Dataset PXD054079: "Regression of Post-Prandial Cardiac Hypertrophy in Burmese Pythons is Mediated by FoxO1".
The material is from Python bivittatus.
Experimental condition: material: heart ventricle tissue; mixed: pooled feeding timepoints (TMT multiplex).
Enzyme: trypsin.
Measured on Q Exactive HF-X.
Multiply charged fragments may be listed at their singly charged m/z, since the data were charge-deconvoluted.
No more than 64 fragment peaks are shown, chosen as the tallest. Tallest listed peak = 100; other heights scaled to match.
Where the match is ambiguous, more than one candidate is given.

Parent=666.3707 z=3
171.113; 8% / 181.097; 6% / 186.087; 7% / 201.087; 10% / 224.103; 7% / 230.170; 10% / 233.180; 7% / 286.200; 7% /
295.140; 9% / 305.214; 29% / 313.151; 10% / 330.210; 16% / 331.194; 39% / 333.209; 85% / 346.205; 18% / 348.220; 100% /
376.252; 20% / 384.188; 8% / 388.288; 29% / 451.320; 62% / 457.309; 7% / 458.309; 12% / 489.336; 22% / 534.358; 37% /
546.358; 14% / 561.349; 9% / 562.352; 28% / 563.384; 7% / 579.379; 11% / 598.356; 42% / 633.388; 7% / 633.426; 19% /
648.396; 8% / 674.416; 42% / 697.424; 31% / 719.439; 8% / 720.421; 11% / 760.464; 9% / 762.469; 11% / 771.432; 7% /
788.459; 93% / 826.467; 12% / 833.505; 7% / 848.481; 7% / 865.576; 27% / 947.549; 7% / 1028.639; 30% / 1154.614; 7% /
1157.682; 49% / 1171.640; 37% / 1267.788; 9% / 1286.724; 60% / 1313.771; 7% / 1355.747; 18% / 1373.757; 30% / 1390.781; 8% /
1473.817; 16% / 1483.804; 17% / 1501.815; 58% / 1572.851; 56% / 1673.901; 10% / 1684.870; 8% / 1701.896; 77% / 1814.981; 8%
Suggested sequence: [TMTpro]-ALGQNPTNAEVM[Oxidation]K[TMTpro], 99%
Precursor mass error: -0.3 ppm
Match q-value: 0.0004
From protein: Calglandulin (LOC103054484, A0A9F2KV95)
Order not fixed by the main ion series: P6-A9
Explained peaks: 295.140 internal NPT-H2O, 305.214 whole tag, 313.151 internal NPT, 376.252 b1, 384.188 internal PTNA, 451.320 y1, 489.336 b2, 534.358 y2-CH4SO, 546.358 b3, 598.356 y2, 633.426 y3-CH4SO, 674.416 b4, 697.424 y3, 760.464 a5, 762.469 y4-CH4SO, 771.432 b5-NH3, 788.459 b5, 826.467 y4, 833.505 y5-CH4SO, 947.549 y6-CH4SO, 1154.614 b9-NH3, 1171.640 b9